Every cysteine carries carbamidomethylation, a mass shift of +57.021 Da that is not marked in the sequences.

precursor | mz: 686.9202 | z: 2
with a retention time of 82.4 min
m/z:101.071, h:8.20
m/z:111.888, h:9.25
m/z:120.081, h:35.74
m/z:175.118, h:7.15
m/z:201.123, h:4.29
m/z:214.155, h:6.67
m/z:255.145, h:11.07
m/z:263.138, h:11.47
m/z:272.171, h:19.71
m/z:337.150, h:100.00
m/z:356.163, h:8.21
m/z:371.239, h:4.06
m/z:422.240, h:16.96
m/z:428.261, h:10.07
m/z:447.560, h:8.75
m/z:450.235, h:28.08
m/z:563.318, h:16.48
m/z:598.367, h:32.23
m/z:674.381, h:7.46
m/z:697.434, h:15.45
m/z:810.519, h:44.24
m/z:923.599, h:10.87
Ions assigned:
  337.150 b3
  810.519 y8
  598.367 y6
  450.235 b4
  272.171 y2
  422.240 a4
  563.318 b5
  697.434 y7
  255.145 y2-NH3
  923.599 y9
  428.261 y4
  101.071 imm(Q)
  175.118 y1
  371.239 y3
Proposed sequence: (-17.03)-QPQLILVGLGVPR
Probability correct: 99%
Not ruled out: none
Molecular formula: C64H109N17O16
Precursor error: +1.5 ppm
Explained intensity: 78%
Bond coverage: 9 of 12
From protein: N-acetylmannosaminyltransferase (Synpcc7942_1651, Q31MN8)
Position in protein: 159-171
Residues the ladder does not order: Q1-Q3, G8-L9

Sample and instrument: The specimen is from Synechococcus elongatus PCC 7942 = FACHB-805. The sample: strain: PCC 7942; material: isolated thylakoid membranes; genotype: wild type; medium: BG11; treatment: growth light (40 µmol photons m-2 s-1); time: 14 days. Proteolytic enzyme: trypsin. Data acquired on Q Exactive.